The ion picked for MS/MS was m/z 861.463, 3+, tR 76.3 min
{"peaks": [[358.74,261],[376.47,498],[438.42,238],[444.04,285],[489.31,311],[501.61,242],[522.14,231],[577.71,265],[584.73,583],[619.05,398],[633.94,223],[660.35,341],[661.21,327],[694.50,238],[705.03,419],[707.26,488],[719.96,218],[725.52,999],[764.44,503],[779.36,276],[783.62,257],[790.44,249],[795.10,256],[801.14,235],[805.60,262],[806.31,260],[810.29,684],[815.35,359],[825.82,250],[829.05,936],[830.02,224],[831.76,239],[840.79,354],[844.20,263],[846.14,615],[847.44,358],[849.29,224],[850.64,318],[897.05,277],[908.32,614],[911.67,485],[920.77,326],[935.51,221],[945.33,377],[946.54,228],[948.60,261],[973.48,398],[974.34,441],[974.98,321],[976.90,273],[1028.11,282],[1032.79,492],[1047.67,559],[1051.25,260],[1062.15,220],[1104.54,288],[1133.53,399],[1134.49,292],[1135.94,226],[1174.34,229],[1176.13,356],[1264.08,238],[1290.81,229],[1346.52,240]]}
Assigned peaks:
m/z 376.47: y1
m/z 489.31: y2
m/z 725.52: y10²⁺
m/z 805.60: y11²⁺
m/z 810.29: b5
m/z 973.48: b6
m/z 1133.53: b7
m/z 974.34: b14²⁺
m/z 1047.67: b15²⁺
m/z 1104.54: b16²⁺
m/z 438.42: b2-H2O
m/z 1134.49: b7 isotope
Interpretation: (tmt)-LLQPEYC(cam)PDPLYEVM(ox)LK(tmt)
Confidence: 90%
Modifications: a TMT 6/10/11-plex tag on the N-terminus, carbamidomethylation on C7, oxidation on M15 and a TMT 6/10/11-plex tag on K17 | Calculated mass: 2581.3578 Da | Intensity explained: 24% | Backbone bonds with an ion: 6 of 16 | Protein's organism: Homo sapiens | Measured neutral mass: 2581.367 Da | Stretches of unproven order: L1-E5, P8-V14

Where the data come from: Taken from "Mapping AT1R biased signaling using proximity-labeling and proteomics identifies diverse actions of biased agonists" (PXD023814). The material is from Homo sapiens. Sample conditions: material: cells (streptavidin-enriched proximity-labeled proteins); genotype: doxycycline-inducible AT1R-APEX overexpression; extract: biotin-streptavidin enrichment; method: TMT multiplexed labeling, Orbitrap. Enzyme: trypsin. Fragmentation used: CID. Low-resolution MS/MS; allow 0.5 m/z on fragment masses.